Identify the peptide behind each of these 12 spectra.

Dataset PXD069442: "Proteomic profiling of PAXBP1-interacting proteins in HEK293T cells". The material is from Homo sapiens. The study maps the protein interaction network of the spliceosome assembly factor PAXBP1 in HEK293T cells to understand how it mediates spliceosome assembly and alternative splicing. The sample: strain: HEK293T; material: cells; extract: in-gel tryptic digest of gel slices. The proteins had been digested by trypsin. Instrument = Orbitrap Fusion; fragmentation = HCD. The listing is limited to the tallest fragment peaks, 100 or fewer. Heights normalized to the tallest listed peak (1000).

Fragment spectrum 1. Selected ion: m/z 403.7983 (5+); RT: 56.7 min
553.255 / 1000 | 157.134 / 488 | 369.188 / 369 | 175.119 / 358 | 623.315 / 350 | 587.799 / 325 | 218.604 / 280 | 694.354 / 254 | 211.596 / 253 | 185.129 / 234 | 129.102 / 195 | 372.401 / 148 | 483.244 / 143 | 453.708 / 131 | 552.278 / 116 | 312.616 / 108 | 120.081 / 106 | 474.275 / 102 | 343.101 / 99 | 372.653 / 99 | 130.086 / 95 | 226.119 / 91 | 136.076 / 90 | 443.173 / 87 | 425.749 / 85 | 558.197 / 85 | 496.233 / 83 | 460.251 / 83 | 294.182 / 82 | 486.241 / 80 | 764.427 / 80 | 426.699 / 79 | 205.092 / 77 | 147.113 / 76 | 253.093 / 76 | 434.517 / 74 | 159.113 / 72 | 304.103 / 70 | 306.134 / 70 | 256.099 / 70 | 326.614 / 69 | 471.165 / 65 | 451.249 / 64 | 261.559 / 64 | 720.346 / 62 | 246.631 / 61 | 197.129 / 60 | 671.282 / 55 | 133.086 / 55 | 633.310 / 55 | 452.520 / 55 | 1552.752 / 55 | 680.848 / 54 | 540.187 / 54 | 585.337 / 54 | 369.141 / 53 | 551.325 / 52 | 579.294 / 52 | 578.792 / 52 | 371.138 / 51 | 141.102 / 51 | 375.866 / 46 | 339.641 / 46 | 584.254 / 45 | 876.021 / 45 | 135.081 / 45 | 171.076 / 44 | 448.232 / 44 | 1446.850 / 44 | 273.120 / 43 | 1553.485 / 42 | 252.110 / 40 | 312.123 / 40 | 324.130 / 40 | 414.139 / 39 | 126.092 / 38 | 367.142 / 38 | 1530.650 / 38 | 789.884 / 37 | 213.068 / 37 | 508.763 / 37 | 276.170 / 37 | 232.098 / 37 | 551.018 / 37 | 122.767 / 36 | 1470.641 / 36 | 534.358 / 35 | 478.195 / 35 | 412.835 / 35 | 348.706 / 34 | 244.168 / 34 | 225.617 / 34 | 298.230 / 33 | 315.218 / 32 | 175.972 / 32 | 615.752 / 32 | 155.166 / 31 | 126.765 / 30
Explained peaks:
mz,ion
120.081,imm. F
129.102,y1-H2O
130.086,y1-NH3
147.113,y1
157.134,a2
185.129,b2
276.170,y2-H2O
294.182,y2
324.130,DHA internal
443.173,HAM[+15.9949]S internal
451.249,y7^2
471.165,DHAM[+15.9949] internal
508.763,y8^2
551.325,y4
552.278,y9^2
578.792,y10-H2O^2
579.294,y10-H2O^2 13C
587.799,y10^2
680.848,y12^2
764.427,y6
789.884,y14^2
Match: ALDHAM[+15.9949]SVASDHNVKEFK
Posterior probability: 99%
Cleavages seen: 11 of 17
Protein match: PAX3- and PAX7-binding protein 1 (PAXBP1, Q9Y5B6)
Order not shown by the fragments: A1-L2, D3-H4, A5-M6, S7-V8, N13-V14, K15-E16

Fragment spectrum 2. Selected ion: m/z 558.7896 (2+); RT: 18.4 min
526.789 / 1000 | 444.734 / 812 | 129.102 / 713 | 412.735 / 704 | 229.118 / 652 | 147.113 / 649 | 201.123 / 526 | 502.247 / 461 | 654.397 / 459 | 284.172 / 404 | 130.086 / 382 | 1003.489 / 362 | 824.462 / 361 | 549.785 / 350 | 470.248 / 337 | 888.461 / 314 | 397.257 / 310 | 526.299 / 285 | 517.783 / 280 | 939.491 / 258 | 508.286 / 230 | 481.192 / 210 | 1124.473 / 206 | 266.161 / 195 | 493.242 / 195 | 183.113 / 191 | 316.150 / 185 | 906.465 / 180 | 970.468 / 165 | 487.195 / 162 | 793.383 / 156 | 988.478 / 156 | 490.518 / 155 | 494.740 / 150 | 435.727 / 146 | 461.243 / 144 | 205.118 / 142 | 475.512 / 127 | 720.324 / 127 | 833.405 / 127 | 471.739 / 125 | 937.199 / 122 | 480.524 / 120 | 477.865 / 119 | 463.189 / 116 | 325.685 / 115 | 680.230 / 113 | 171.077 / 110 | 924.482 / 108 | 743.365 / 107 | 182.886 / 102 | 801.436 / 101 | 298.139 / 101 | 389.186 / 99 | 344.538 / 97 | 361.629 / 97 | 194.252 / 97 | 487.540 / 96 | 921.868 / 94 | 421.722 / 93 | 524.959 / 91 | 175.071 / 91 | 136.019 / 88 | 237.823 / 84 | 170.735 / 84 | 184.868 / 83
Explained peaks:
mz,ion
129.102,y1-H2O
130.086,y1-NH3
147.113,y1
201.123,a2
229.118,b2
266.161,y2-H2O
284.172,y2
298.139,b3-H2O
316.150,b3
397.257,y3
412.735,y7-CH4SO^2
435.727,y7-H2O^2
444.734,y7^2
463.189,b4
470.248,y8-CH4SO^2
493.242,y8-H2O^2
502.247,y8^2
508.286,y4-H2O
526.299,y4
526.789,p-CH4SO^2
549.785,p-H2O^2
654.397,y5
720.324,b6
801.436,y6
824.462,y7-CH4SO
833.405,b7
888.461,y7
906.465,b8-CH4SO
939.491,y8-CH4SO
970.468,b8
1003.489,y8
Match: LDSM[+15.9949]KELHK
Posterior probability: 99%
Cleavages seen: 8 of 8
Protein match: PAX3- and PAX7-binding protein 1 (PAXBP1, Q9Y5B6)
Order not shown by the fragments: none

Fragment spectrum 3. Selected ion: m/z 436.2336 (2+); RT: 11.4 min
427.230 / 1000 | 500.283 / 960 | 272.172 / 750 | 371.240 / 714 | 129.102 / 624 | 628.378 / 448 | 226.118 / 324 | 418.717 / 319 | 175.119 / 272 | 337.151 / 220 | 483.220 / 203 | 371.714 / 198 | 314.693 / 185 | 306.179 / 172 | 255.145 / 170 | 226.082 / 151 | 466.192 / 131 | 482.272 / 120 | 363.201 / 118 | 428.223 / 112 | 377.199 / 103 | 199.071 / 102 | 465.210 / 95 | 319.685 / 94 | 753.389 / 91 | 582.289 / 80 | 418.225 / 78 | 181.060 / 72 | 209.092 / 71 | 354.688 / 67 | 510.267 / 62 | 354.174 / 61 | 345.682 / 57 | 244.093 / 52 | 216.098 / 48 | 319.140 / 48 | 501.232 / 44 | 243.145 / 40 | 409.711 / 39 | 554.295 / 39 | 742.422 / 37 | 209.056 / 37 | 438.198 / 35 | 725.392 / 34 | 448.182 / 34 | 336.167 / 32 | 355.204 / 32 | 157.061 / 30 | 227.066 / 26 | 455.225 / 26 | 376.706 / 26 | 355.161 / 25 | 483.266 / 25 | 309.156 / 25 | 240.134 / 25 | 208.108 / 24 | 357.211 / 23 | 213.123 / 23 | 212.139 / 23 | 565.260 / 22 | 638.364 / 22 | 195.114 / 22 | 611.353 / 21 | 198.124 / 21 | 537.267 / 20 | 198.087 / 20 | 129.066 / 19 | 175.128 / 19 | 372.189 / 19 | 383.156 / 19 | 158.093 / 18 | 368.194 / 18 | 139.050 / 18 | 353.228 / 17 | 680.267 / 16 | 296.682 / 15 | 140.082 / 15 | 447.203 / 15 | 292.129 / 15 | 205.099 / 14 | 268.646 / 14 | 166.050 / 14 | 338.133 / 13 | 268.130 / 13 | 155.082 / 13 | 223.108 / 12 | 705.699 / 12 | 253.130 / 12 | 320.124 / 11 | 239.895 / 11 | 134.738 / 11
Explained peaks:
mz,ion
158.093,y1-NH3
175.119,y1
216.098,a2
226.082,b2-H2O
227.066,b2-NH3
243.145,NK internal
244.093,b2
255.145,y2-NH3
272.172,y2
306.179,y5-NH3^2
314.693,y5^2
353.228,y3-H2O
354.174,b3-H2O
355.161,b3-NH3
357.211,KEV internal
363.201,y6-NH3^2
371.240,y3
371.714,y6^2
372.189,b3
427.230,p-H2O^2
482.272,y4-H2O
483.220,b4-H2O
500.283,y4
501.232,b4
582.289,b5-H2O
611.353,y5-NH3
628.378,y5
725.392,y6-NH3
742.422,y6
Match: ENKEVPR
Posterior probability: 99%
Cleavages seen: 6 of 6
Protein match: PAX3- and PAX7-binding protein 1 (PAXBP1, Q9Y5B6)
Order not shown by the fragments: none

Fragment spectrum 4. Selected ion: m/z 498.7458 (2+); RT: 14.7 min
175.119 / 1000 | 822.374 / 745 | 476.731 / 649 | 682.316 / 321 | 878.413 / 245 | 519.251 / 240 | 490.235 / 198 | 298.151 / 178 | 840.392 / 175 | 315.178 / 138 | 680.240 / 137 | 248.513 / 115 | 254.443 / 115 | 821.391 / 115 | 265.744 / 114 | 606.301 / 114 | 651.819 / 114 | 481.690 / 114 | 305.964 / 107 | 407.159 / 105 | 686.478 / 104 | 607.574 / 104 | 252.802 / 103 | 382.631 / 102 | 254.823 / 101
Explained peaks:
mz,ion
175.119,y1
298.151,b3-NH3
315.178,b3
490.235,p-NH3^2
519.251,y5
606.301,b6
682.316,y6
821.391,y7-NH3
822.374,b8
878.413,y8-NH3
Match: TGRYGATDR
Posterior probability: 98%
Cleavages seen: 4 of 8
Protein match: RNA-binding protein 10 (RBM10, P98175)
Order not shown by the fragments: T1-R3, G5-A6, T7-D8

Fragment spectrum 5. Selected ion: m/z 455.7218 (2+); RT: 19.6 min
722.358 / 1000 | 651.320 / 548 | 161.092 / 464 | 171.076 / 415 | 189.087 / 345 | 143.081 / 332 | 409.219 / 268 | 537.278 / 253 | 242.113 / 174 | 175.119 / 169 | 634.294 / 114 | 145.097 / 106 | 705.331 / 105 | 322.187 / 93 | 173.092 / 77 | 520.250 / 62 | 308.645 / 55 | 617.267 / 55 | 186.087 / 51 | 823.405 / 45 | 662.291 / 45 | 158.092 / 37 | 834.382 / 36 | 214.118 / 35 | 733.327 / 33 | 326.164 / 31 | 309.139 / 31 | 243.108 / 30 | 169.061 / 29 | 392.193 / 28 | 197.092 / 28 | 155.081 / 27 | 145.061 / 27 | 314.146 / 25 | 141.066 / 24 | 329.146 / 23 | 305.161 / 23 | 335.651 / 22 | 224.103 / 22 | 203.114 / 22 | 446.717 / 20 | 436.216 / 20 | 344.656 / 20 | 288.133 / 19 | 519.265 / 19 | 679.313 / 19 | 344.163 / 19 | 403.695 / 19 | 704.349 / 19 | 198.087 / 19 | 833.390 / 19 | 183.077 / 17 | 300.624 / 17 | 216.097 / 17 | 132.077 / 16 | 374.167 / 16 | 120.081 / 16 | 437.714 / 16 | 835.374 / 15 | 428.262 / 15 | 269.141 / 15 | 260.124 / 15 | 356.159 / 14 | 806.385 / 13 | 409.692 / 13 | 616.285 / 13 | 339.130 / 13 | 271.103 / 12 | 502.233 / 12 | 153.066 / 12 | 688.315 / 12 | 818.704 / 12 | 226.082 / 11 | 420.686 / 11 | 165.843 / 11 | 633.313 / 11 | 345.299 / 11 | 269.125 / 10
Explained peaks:
mz,ion
120.081,imm. F
145.097,TA-CO internal
155.081,TA-H2O internal
158.092,y1-NH3
161.092,a2
171.076,b2-H2O
173.092,TA internal
175.119,y1
186.087,AN internal
189.087,b2
198.087,QS-H2O internal
216.097,QS internal
242.113,b3-H2O
243.108,NQ internal
260.124,b3
269.141,y4^2
305.161,y2-NH3
314.146,ANQ internal
322.187,y2
326.164,y5^2
356.159,b4-H2O
374.167,b4
392.193,y3-NH3
403.695,y7-NH3^2
409.219,y3
446.717,p-H2O^2
519.265,y4-H2O
520.250,y4-NH3
537.278,y4
633.313,y5-H2O
634.294,y5-NH3
651.320,y5
704.349,y6-H2O
705.331,y6-NH3
722.358,y6
806.385,y7-NH3
823.405,y7
Match: STANQSFR
Posterior probability: 99%
Cleavages seen: 7 of 7
Protein match: Rho-associated protein kinase 1 (ROCK1, Q13464)
Order not shown by the fragments: none

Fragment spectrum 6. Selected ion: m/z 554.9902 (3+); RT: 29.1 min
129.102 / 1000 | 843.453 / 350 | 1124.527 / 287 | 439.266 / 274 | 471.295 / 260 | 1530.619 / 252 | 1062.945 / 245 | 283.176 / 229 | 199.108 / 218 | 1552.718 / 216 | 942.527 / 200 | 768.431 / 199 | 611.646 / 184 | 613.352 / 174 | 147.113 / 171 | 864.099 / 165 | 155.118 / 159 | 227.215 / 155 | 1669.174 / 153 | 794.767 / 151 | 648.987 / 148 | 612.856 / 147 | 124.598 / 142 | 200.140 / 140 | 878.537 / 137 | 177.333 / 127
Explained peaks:
mz,ion
129.102,y1-H2O
147.113,y1
200.140,b2
283.176,PGK internal
439.266,b5
471.295,y4
612.856,y12^2
613.352,y12^2 13C
768.431,y7-H2O
843.453,y8
942.527,y9
Match: KAAPAPGKVGDVTPQVK
Posterior probability: 90%
Cleavages seen: 6 of 16
Protein match: Treacle protein (TCOF1, Q13428)
Order not shown by the fragments: K1-A2, A3-A5, P6-K8, G10-T13, P14-V16

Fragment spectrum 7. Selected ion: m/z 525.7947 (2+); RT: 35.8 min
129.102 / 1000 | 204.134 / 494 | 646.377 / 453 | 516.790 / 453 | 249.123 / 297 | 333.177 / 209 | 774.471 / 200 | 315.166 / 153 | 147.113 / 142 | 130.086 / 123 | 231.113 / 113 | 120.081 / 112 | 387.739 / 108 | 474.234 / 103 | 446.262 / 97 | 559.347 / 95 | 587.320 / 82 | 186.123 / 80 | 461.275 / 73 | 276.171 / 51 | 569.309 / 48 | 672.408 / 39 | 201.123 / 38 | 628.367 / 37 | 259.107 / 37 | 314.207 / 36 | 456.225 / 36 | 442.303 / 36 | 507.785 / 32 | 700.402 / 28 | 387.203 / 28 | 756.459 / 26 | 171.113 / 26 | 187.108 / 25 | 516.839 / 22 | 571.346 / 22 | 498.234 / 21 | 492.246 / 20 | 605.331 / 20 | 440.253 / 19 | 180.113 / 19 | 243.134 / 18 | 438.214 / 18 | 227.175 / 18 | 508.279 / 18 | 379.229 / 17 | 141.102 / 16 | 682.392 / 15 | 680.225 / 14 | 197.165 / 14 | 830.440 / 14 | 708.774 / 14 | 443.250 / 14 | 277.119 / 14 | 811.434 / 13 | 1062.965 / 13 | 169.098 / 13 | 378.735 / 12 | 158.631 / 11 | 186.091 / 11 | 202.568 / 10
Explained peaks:
mz,ion
120.081,imm. F
129.102,y1-H2O
130.086,y1-NH3
147.113,y1
186.123,y2-H2O
187.108,y2-NH3
201.123,SL internal
204.134,y2
227.175,LI internal
243.134,IE internal
249.123,a2
259.107,b2-H2O
276.171,FK internal
277.119,b2
314.207,SLI internal
315.166,y3-H2O
333.177,y3
378.735,y7-H2O^2
379.229,y7-NH3^2
387.203,b3-H2O
387.739,y7^2
442.303,KSLI internal
443.250,SLIE internal
446.262,y4
461.275,y8^2
474.234,b4-H2O
492.246,b4
516.790,p-H2O^2
559.347,y5
587.320,b5-H2O
605.331,b5
628.367,y6-H2O
646.377,y6
700.402,b6-H2O
756.459,y7-H2O
774.471,y7
Match: EFKSLIEGK
Posterior probability: 99%
Cleavages seen: 8 of 8
Protein match: PAX3- and PAX7-binding protein 1 (PAXBP1, Q9Y5B6)
Order not shown by the fragments: none

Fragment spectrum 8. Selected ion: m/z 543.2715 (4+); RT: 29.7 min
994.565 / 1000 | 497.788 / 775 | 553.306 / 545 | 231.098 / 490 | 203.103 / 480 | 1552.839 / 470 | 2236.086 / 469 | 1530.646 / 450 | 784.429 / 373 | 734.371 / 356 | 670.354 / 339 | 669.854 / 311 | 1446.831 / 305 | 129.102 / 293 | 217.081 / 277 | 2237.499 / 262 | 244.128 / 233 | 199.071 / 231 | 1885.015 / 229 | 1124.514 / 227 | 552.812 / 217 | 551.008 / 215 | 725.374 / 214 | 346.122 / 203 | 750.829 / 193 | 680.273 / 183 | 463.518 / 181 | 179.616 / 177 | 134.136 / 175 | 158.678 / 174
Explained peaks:
mz,ion
129.102,y1-H2O
199.071,ES-H2O internal
203.103,a2
217.081,ES internal
231.098,b2
244.128,DK internal
346.122,ESE internal
497.788,y9^2
552.812,y10-H2O^2
553.306,y10-NH3^2
669.854,y12^2
670.354,y12^2 13C
725.374,y13-H2O^2
734.371,y13^2
784.429,y7
994.565,y9
Match: TELNSSAESEQPLDKTGHVK
Posterior probability: 90%
Cleavages seen: 5 of 19
Protein match: PAX3- and PAX7-binding protein 1 (PAXBP1, Q9Y5B6)
Order not shown by the fragments: T1-E2, L3-A7, S9-Q11, P12-L13, D14-K20

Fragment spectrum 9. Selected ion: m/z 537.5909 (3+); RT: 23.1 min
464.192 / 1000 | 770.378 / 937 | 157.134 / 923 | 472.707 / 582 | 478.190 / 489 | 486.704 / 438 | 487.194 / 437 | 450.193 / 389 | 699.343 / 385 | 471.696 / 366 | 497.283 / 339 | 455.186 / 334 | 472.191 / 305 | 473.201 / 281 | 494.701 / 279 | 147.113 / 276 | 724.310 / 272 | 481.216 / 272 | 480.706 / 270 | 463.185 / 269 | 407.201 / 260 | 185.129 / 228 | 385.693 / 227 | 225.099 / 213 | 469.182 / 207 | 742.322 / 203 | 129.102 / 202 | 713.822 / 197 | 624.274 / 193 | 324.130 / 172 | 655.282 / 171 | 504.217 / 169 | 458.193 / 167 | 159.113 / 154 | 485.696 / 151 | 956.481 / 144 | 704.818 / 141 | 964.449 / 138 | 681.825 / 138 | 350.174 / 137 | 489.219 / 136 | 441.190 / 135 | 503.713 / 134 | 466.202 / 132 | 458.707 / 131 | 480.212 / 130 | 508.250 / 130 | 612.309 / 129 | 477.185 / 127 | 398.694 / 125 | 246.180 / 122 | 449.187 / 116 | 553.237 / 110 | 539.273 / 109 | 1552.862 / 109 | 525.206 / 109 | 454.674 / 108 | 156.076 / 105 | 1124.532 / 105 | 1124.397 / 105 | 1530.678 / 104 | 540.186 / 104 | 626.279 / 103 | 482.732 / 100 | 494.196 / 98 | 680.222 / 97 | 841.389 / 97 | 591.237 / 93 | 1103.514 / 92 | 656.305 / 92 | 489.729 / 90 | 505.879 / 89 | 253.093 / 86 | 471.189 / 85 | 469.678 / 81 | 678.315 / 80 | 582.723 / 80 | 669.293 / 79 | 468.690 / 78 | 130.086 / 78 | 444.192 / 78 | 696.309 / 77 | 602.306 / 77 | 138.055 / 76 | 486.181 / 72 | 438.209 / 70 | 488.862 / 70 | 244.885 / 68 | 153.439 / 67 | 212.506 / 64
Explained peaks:
mz,ion
129.102,y1-H2O
130.086,y1-NH3
147.113,y1
157.134,a2
185.129,b2
246.180,y2
324.130,DHA internal
350.174,y6^2
385.693,y7^2
466.202,DHNV internal
497.283,y4
508.250,b5
612.309,y5
626.279,b12^2
655.282,b6
656.305,y12^2
681.825,y13-CH4SO^2
699.343,y6
704.818,y13-H2O^2
713.822,y13^2
724.310,b7-H2O
742.322,b7
770.378,y7
841.389,b8
956.481,y9
1103.514,y10
Match: ALDHAM[+15.9949]SVASDHNVK
Posterior probability: 99%
Cleavages seen: 12 of 14
Protein match: PAX3- and PAX7-binding protein 1 (PAXBP1, Q9Y5B6)
Order not shown by the fragments: A1-L2, H4-A5

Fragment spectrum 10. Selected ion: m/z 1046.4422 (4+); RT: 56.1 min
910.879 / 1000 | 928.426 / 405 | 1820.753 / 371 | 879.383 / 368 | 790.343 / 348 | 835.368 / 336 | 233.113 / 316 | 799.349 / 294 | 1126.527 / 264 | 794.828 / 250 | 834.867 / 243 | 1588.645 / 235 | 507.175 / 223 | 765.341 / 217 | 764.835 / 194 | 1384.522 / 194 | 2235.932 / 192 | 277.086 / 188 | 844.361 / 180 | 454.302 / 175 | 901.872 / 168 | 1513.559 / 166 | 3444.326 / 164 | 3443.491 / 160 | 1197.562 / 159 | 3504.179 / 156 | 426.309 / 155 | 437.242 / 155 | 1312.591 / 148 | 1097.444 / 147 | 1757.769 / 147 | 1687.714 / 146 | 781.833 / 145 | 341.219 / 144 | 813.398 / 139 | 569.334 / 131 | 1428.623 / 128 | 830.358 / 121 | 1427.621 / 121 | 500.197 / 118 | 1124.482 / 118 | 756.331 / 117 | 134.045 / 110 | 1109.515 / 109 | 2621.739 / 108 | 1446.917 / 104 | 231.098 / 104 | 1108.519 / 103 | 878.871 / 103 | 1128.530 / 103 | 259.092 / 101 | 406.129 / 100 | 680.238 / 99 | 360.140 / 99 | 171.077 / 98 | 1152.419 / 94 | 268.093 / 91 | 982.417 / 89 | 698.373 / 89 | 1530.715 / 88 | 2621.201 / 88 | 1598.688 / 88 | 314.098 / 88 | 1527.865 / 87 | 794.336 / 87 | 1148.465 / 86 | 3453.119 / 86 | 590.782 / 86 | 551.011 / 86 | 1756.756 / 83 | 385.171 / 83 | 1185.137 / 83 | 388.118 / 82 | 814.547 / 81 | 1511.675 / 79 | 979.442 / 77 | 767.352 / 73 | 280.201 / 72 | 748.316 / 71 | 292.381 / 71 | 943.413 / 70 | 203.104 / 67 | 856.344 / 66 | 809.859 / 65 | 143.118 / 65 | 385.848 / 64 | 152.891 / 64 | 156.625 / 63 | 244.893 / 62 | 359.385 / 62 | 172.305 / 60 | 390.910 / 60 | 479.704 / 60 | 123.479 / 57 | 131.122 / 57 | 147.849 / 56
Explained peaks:
mz,ion
134.045,y1
143.118,a2
233.113,y2
341.219,b4
360.140,TEE internal
385.171,DPTA internal
388.118,EEM[+15.9949]-H2O internal
406.129,EEM[+15.9949] internal
426.309,a5
437.242,PPLE internal
454.302,b5
500.197,PTADD internal
507.175,TEEM[+15.9949] internal
569.334,b6
698.373,b7
794.336,y6
813.398,b8
901.872,y16-H2O^2
910.879,y16^2
928.426,b9
982.417,y8
1097.444,y9
1108.519,b11-H2O
1109.515,b11-H2O 13C
1126.527,b11
1148.465,y10-CH4SO
1197.562,b12
1312.591,b13
1384.522,y12
1427.621,b14
1428.623,b14 13C
1513.559,y13
1756.756,y16-CH4SO
1757.769,b18
1820.753,y16
Match: LGLGIDEDDPTADDTSAAVTEEM[+15.9949]PPLEGDDDTSRM[+15.9949]EEVD
Posterior probability: 99%
Cleavages seen: 19 of 38
Protein match: Heat shock protein HSP 90-alpha (HSP90AA1, P07900)
Order not shown by the fragments: L1-G4, P10-T11, T15-A18, V19-M23, P24-L26, G28-D30, T32-S33, R34-E37

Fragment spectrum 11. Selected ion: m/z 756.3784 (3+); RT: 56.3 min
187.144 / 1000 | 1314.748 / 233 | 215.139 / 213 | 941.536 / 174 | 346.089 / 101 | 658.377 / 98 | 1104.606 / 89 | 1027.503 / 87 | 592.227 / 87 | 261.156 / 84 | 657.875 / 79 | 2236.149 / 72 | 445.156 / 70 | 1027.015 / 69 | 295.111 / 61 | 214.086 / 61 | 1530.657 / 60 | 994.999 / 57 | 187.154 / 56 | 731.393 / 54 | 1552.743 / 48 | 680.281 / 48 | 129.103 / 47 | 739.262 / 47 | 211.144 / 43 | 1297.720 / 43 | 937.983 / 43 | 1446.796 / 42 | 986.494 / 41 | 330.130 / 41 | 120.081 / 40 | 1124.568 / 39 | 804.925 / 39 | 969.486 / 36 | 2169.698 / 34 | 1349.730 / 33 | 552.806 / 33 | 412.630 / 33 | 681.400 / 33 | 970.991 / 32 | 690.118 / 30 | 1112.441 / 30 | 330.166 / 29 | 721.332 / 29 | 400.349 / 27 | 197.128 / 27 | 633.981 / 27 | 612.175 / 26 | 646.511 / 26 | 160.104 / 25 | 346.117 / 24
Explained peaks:
mz,ion
120.081,imm. F
129.103,y1-H2O
187.144,a2
197.128,b2-H2O
211.144,PL internal
215.139,b2
261.156,y2
295.111,FM[+15.9949] internal
330.130,DDV internal
330.166,b3
346.089,DDD internal
445.156,DDDV internal
552.806,y9^2
657.875,y11^2
658.377,y11^2 13C
731.393,y12^2
804.925,y13^2
941.536,y8
969.486,y16^2
994.999,b17-H2O^2
1104.606,y9
1297.720,y11-NH3
1314.748,y11
Match: TLDDDVFM[+15.9949]PLYPKNVLENK
Posterior probability: 90%
Cleavages seen: 8 of 18
Protein match: PAX3- and PAX7-binding protein 1 (PAXBP1, Q9Y5B6)
Order not shown by the fragments: T1-L2, D4-V6, P9-L10, P12-E17, N18-K19

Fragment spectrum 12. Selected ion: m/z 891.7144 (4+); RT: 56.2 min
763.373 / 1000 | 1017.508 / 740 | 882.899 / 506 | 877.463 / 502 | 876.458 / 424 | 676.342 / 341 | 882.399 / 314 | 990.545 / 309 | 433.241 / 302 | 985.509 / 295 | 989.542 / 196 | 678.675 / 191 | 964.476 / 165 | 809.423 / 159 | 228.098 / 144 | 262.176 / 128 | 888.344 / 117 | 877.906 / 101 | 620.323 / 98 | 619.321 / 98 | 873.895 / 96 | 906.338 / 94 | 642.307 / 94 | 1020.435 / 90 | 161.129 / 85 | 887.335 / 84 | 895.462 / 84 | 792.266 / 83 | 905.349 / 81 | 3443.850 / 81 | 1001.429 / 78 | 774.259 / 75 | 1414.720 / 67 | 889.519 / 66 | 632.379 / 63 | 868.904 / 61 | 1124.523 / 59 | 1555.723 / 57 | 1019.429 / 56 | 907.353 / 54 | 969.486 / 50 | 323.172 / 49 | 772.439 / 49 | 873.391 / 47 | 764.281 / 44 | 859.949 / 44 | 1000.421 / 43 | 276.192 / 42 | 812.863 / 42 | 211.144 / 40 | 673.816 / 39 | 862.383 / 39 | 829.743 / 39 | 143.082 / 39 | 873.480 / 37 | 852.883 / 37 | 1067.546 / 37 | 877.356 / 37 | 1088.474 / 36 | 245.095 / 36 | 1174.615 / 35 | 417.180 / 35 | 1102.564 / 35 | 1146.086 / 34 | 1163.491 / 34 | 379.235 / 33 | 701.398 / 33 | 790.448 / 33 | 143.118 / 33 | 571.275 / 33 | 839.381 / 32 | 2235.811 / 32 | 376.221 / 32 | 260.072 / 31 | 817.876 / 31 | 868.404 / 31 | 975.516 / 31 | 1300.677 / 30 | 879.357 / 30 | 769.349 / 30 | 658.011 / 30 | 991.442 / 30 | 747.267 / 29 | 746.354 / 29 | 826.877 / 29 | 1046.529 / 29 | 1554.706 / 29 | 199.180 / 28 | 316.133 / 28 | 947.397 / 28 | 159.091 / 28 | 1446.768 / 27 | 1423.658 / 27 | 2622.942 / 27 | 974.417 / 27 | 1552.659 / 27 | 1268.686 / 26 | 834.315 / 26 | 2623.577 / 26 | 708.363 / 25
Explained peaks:
mz,ion
571.275,b5
642.307,b6
678.675,y20^3
809.423,y16^2
859.949,y17^2
895.462,y18^2
964.476,b10
985.509,y20-CH4SO^2
1017.508,y20^2
1102.564,y22^2
1146.086,y23^2
1174.615,b12
1268.686,y26-CH4SO^2
1300.677,y26^2
1414.720,b15-NH3
Match: LAQEEAPGPAPLVSAVPM[+15.9949]ATPAPAARAPAEEEVGPR
Posterior probability: 90%
Cleavages seen: 10 of 35
Protein match: Calmodulin-regulated spectrin-associated protein 3 (CAMSAP3, Q9P1Y5)
Order not shown by the fragments: L1-E5, P7-A10, P11-L12, A15-V16, P17-M18, P21-R36